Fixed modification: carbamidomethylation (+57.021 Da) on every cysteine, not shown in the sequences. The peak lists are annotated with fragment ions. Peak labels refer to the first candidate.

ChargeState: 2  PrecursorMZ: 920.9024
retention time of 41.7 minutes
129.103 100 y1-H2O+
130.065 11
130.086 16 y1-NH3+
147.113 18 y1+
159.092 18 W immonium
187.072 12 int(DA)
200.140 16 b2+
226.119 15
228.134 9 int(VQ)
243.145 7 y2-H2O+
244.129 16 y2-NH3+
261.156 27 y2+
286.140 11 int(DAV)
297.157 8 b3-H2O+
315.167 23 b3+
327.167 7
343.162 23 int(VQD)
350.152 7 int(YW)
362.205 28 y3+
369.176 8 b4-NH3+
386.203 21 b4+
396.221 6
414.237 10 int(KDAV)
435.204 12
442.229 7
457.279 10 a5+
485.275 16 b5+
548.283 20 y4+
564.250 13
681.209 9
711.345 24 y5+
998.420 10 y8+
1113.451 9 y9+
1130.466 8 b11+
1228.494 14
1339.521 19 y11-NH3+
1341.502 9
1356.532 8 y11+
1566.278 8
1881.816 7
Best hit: AKDAVQDDDGDYWTNK 99%
Modifications: none; Elemental formula: C78H113N21O31; Calculated mass: 1839.7911 Da; Precursor mass error: -0.5 ppm; Explained intensity: 81%; Backbone bonds with an ion: 11 of 15; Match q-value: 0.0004; Precursor neutral mass: 1839.790 Da

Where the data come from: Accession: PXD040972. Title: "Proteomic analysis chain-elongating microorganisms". Recorded for this sample: organism: Clostridium kluyveri-dominated enrichment culture; material: cell pellet; medium: mineral medium. Peptides were produced with trypsin as the protease. Mass spectrometer: Q Exactive. Fragmentation method: HCD.